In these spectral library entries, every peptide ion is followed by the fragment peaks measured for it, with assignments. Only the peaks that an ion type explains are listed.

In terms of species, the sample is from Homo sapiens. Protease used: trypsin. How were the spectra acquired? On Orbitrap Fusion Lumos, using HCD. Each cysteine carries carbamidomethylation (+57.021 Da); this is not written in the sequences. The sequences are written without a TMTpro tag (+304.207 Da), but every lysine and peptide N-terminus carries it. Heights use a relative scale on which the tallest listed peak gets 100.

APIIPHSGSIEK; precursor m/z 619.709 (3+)
110.07	13 <H immonium>,
183.15	5 <int PI-CO>,
207.12	23 <int PH-CO>,
211.14	3 <int PI>,
225.10	3 <int HS>,
235.12	51 <int PH>,
305.21	10 <cleaved tag>,
322.15	6 <int PHS>,
348.26	6 <a1>,
376.25	64 <b1>,
451.32	26 <y1>,
466.20	3 <int PHSGS>,
467.30	6 <b6 2+>,
473.30	7 <b2>,
510.81	3 <b7 2+>,
511.31	3 <b7 2+ iso1>,
522.29	5 <y7-H2O 2+>,
531.30	10 <y7 2+>,
558.39	16 <a3>,
570.82	7 <y8-H2O 2+>,
573.83	5 <b9-H2O 2+>,
574.34	7 <b9-H2O 2+ iso1>,
579.83	19 <y8 2+>,
580.33	19 <y8 2+ iso1>,
580.36	28 <y2>,
582.84	4 <b9 2+>,
583.34	4 <b9 2+ iso1>,
586.39	93 <b3>,
614.04	8 <precursor-NH3 3+>,
671.48	13 <a4>,
693.45	11 <y3>,
699.47	100 <b4>,
780.48	11 <y4>,
837.50	27 <y5>,
906.52	8 <y6-H2O>,
924.53	49 <y6>,
1061.59	11 <y7>,
1140.63	3 <y8-H2O>,
1158.64	16 <y8>
Reliability: 99%

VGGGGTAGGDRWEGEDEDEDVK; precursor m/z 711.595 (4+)
217.08	6 <int ED-CO>,
227.07	5 <int ED-H2O>,
245.08	11 <int ED>,
305.21	4 <cleaved tag>,
360.10	9 <int DED>,
404.28	9 <b1>,
451.32	100 <y1>,
461.30	4 <b2>,
518.33	3 <b3>,
550.39	24 <y2>,
575.35	3 <b4>,
595.32	8 <b11 2+>,
632.37	10 <b5>,
665.42	19 <y3>,
688.35	4 <b12 2+>,
715.41	6 <b6-H2O>,
733.42	8 <b6>,
752.88	17 <b13 2+>,
781.39	3 <b14 2+>,
781.89	4 <b14 2+ iso1>,
794.46	3 <y4>,
804.45	3 <b7>,
845.91	14 <b15 2+>,
894.42	3 <b16-H2O 2+>,
903.42	19 <b16 2+>,
967.94	9 <b17 2+>,
968.44	12 <b17 2+ iso1>,
1016.95	3 <b18-NH3 2+>,
1025.46	14 <b18 2+>,
1033.52	3 <b10>,
1138.48	3 <b20-H2O 2+>,
1147.49	17 <b20 2+>
Reliability: 99%